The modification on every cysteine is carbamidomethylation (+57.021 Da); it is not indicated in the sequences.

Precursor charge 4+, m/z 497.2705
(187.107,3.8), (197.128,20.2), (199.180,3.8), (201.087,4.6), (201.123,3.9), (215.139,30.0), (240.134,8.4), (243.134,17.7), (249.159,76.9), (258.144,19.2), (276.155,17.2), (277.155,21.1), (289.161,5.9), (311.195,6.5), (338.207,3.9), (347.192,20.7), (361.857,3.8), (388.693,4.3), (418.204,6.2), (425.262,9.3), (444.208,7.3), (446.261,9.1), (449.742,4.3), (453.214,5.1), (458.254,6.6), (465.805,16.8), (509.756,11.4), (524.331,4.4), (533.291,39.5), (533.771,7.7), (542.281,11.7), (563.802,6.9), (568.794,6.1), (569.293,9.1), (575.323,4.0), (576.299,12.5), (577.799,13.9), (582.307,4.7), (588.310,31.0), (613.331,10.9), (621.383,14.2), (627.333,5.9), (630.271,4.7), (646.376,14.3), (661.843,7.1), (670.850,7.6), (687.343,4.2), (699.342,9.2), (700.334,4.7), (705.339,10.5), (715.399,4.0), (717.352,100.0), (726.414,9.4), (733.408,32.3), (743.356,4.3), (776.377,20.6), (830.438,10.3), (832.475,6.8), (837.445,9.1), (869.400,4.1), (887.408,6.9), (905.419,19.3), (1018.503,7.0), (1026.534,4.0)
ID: AIRDGKDAAQGAVSLSVAEK
Probability correct: 0.99
Mods: none
Theoretical neutral mass: 1985.0542 Da
Precursor error: -0.6 ppm
Intensity explained: 28%
Bonds covered: 10 of 19
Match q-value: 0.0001
Neutral mass: 1985.053 Da
Peaks accounted for:
(187.107,3.8) = n/a, (197.128,20.2) = n/a, (199.180,3.8) = n/a, (201.087,4.6) = n/a, (201.123,3.9) = n/a, (215.139,30.0) = n/a, (240.134,8.4) = n/a, (243.134,17.7) = n/a, (249.159,76.9) = n/a, (258.144,19.2) = y2-H2O, (276.155,17.2) = y2, (277.155,21.1) = n/a, (289.161,5.9) = n/a, (311.195,6.5) = n/a, (338.207,3.9) = n/a, (347.192,20.7) = y3, (361.857,3.8) = b11^3, (388.693,4.3) = n/a, (418.204,6.2) = n/a, (425.262,9.3) = n/a, (444.208,7.3) = n/a, (446.261,9.1) = y4, (449.742,4.3) = b9^2, (453.214,5.1) = n/a, (458.254,6.6) = n/a, (465.805,16.8) = n/a, (509.756,11.4) = n/a, (524.331,4.4) = n/a, (533.291,39.5) = y5, (533.771,7.7) = b11-NH3^2, (542.281,11.7) = b11^2, (563.802,6.9) = n/a, (568.794,6.1) = b12-H2O^2, (569.293,9.1) = n/a, (575.323,4.0) = n/a, (576.299,12.5) = n/a, (577.799,13.9) = b12^2, (582.307,4.7) = n/a, (588.310,31.0) = n/a, (613.331,10.9) = n/a, (621.383,14.2) = n/a, (627.333,5.9) = b13^2, (630.271,4.7) = n/a, (646.376,14.3) = y6, (661.843,7.1) = b14-H2O^2, (670.850,7.6) = b14^2, (687.343,4.2) = n/a, (699.342,9.2) = n/a, (700.334,4.7) = n/a, (705.339,10.5) = n/a, (715.399,4.0) = y7-H2O, (717.352,100.0) = n/a, (726.414,9.4) = n/a, (733.408,32.3) = y7, (743.356,4.3) = n/a, (776.377,20.6) = n/a, (830.438,10.3) = n/a, (832.475,6.8) = y8, (837.445,9.1) = n/a, (869.400,4.1) = n/a, (887.408,6.9) = n/a, (905.419,19.3) = n/a, (1018.503,7.0) = n/a, (1026.534,4.0) = b10
Likely interfering peptide: EILEKNQIIEAEGKDEK (4+, m/z 497.26): b2 243.134, y5 576.299, y6 705.339, y7 776.377, y8 905.419, y9 1018.503

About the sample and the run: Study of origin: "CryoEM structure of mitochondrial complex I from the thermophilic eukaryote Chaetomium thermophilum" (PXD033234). Biological source: Thermochaetoides thermophila. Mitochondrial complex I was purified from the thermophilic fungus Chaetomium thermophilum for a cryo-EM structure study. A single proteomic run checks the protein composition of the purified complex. Recorded for this sample: material: purified mitochondrial complex I. The protein sample was treated with trypsin for digestion. Spectra were recorded on Orbitrap Fusion Lumos using HCD fragmentation.